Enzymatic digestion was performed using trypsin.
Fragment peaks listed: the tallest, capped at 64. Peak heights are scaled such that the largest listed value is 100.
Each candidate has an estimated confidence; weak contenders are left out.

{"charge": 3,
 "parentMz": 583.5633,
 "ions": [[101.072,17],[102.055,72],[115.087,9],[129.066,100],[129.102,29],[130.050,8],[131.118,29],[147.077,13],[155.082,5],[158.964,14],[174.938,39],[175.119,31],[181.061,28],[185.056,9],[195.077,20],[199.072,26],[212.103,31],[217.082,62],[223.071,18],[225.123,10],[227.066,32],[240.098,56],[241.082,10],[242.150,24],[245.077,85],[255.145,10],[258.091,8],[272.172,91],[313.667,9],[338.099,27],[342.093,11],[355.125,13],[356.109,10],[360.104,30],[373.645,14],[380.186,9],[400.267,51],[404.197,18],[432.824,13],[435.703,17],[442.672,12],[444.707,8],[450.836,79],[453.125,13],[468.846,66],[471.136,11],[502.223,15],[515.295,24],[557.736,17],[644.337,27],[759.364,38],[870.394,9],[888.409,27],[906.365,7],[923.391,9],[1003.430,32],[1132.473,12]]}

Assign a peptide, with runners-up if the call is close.
EQDEDEDEDEDKPR [high]

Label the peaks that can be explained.
101.07 immonium Q | 102.06 a1 | 175.12 y1 | 240.10 b2-H2O | 241.08 b2-NH3 | 255.15 y2-NH3 | 272.17 y2 | 313.67 y5-H2O(2+) | 342.09 int(DED-H2O) | 355.13 b3-H2O | 356.11 b3-NH3 | 360.10 int(DED) | 380.19 y6(2+) | 400.27 y3 | 435.70 y7-H2O(2+) | 444.71 y7(2+) | 502.22 y8(2+) | 515.30 y4 | 557.74 y9-H2O(2+) | 644.34 y5 | 759.36 y6 | 870.39 y7-H2O | 888.41 y7 | 1003.43 y8 | 1132.47 y9